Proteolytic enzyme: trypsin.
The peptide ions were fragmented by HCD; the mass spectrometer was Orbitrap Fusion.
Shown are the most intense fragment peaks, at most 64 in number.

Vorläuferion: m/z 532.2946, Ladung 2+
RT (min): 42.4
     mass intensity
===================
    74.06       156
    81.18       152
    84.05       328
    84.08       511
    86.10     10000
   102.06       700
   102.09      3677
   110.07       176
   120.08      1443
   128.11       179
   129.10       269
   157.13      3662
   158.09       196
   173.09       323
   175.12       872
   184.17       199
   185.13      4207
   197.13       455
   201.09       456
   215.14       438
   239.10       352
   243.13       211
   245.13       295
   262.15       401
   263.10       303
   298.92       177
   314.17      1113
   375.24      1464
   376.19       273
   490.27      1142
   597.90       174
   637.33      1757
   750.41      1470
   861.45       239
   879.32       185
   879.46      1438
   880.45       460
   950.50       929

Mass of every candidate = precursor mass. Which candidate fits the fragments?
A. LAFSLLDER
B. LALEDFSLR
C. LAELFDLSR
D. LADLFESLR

Choose C, LAELFDLSR. Compare the matched b and y ions: 4 for A, 6 for B, 10 for C and 5 for D.

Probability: 0.99
Peak identities:
84.05 Imm-E-H2O
86.10 Imm-L/I
102.06 Imm-E
120.08 Imm-F
157.13 a2
158.09 y1-NH3
173.09 internal AE-CO
175.12 y1
185.13 b2
201.09 internal AE
215.14 internal EL-CO
243.13 internal EL
245.13 y2-NH3
262.15 y2
263.10 internal FD
314.17 b3
375.24 y3
376.19 internal LFD
490.27 y4
637.33 y5
750.41 y6
861.45 y7-H2O
879.46 y7
950.50 y8